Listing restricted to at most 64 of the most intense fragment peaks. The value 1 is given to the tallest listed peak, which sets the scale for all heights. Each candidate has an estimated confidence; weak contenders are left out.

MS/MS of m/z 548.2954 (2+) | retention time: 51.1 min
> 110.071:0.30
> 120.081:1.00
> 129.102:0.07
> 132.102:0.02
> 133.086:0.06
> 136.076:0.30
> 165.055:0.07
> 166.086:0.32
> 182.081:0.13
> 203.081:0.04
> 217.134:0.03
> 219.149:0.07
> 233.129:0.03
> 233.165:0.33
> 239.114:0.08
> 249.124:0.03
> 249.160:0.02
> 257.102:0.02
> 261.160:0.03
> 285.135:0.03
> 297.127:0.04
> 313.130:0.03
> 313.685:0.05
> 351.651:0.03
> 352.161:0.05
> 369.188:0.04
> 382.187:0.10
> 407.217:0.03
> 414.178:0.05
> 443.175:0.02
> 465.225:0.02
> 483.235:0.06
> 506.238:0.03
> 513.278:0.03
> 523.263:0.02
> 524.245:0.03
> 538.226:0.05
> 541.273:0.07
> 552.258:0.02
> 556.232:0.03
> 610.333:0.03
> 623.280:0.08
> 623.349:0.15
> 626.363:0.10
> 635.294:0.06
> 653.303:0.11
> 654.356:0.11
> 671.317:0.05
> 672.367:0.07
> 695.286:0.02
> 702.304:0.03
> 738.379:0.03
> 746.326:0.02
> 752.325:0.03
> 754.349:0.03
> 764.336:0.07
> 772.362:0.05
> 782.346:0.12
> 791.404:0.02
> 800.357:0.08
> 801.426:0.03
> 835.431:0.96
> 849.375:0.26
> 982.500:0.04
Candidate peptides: {"IFPDRATLY": "99%"}
Modified residues: none; Chemical formula: C52H78N12O14; Mass error: +0.2 ppm; Bonds covered: 6 of 8; Organism: Homo sapiens
Fragment matches:
m/z 120.081: imm F
m/z 136.076: imm Y
m/z 182.081: y1
m/z 233.165: a2
m/z 261.160: b2
m/z 369.188: internal-PDR
m/z 483.235: y8-NH3++
m/z 541.273: internal-PDRAT
m/z 623.349: y5
m/z 654.356: internal-PDRATL
m/z 738.379: y6
m/z 801.426: b7
m/z 835.431: y7
m/z 982.500: y8

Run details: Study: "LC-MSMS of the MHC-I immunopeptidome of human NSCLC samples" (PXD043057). The sample was obtained from Homo sapiens. Sample conditions: material: lung tumor tissue; clinical group: non-small cell lung carcinoma; extract: MHC class I immunoprecipitation (W6/32), eluted peptides. These peptides were analyzed without prior protease digestion. The measurements were made on orbitrap.